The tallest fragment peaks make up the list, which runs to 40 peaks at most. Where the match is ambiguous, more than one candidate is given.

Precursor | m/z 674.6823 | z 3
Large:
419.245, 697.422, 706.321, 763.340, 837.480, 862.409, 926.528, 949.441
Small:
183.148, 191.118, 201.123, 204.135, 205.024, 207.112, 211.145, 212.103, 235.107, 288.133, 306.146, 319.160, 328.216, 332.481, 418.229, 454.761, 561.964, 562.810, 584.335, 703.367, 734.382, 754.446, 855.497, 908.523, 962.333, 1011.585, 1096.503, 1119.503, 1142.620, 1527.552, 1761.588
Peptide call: GGVKEILGTAFSVGC[Carbamidomethyl]QVDGK
Assignment confidence: 99%
Elemental formula: C87H144N24O29S
Calculated monoisotopic mass: 2021.0252 Da
Precursor error: -0.1 ppm
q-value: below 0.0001
Protein: 60S ribosomal protein L12-like protein (CTHT_0066380, G0SGH8)
Protein positions: 127-146
Order not fixed by the main ion series: G1-I6, C15-Q16, G19-K20
Assigned peaks: 204.14 -> y2+ | 207.11 -> FS-CO internal | 235.11 -> FS internal | 288.13 -> AFS-H2O internal | 306.15 -> AFS internal | 319.16 -> y3+ | 418.23 -> y4+ | 419.25 -> b9-H2O++ | 454.76 -> b10-H2O++ | 584.34 -> b6+ | 697.42 -> b7+ | 706.32 -> y6+ | 754.45 -> b8+ | 763.34 -> y7+ | 837.48 -> b9-H2O+ | 855.50 -> b9+ | 862.41 -> y8+ | 908.52 -> b10-H2O+ | 926.53 -> b10+ | 949.44 -> y9+ | 1096.50 -> y10+ | 1142.62 -> b12-H2O+

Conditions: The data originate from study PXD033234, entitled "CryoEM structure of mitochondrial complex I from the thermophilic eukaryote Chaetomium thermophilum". Taxonomy: Thermochaetoides thermophila. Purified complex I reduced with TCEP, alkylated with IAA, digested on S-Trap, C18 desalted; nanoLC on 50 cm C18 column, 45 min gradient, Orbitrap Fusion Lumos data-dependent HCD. Sample details: material: purified mitochondrial complex I. The proteins underwent trypsin digestion. The spectra come from Orbitrap Fusion Lumos, and fragmentation was by HCD.